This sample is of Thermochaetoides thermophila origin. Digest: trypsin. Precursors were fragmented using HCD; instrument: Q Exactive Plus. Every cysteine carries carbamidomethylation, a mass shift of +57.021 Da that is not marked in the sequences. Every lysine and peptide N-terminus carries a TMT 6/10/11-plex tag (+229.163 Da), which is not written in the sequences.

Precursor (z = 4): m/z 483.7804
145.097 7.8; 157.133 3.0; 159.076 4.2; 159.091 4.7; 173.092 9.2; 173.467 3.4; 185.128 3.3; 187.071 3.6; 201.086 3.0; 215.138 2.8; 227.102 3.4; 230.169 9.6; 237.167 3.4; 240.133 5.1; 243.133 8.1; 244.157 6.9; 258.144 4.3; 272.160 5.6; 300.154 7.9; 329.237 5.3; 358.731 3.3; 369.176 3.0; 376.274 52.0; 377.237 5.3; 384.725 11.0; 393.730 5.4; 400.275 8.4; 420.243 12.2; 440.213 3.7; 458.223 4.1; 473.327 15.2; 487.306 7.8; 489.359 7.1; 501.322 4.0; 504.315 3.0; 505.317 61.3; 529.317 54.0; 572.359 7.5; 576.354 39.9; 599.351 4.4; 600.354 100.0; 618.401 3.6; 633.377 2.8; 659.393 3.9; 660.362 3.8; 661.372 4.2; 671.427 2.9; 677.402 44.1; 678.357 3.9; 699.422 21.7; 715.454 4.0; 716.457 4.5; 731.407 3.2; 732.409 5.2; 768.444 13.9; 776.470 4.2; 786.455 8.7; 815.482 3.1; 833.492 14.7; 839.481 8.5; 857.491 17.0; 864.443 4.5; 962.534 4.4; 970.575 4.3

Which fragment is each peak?
376.27 y1 +K; 505.32 y2 +E; 576.35 y3 +A; 677.40 y4 +T; 776.47 y5 +V; 833.49 y6 +G; 962.53 y7 +E; 329.24 b1 +V; 400.28 b2 +A; 529.32 b3 +E; 600.35 b4 +A; 699.42 b5 +V; 786.46 b6 +S; 857.49 b7 +A; 970.58 b8 +L; 487.31 y2-H2O; 244.16 y2-H2O++; 659.39 y4-H2O; 815.48 y6-H2O; 768.44 b6-H2O; 839.48 b7-H2O; 501.32 a3; 572.36 a4; 671.43 a5; 145.10 internal TA-CO; 157.13 internal AL-CO; 159.08 internal SA; 173.09 internal TA; 185.13 internal AL; 187.07 internal EG; 201.09 internal AE; 215.14 internal LE-CO; 240.13 internal AVS-H2O; 243.13 internal LE; 258.14 internal AVS; 272.16 internal SAL; 300.15 internal EAV; 230.17 whole tag

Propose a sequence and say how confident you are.
VAEAVSALEGVTAEK (almost certain, 99%)

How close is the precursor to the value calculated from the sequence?
Theoretical m/z 483.7818; mass error -2.9 ppm.

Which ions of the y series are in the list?
y1, y2, y3, y4, y5, y6 and y7.

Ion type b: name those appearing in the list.
b1, b2, b3, b4, b5, b6, b7 and b8.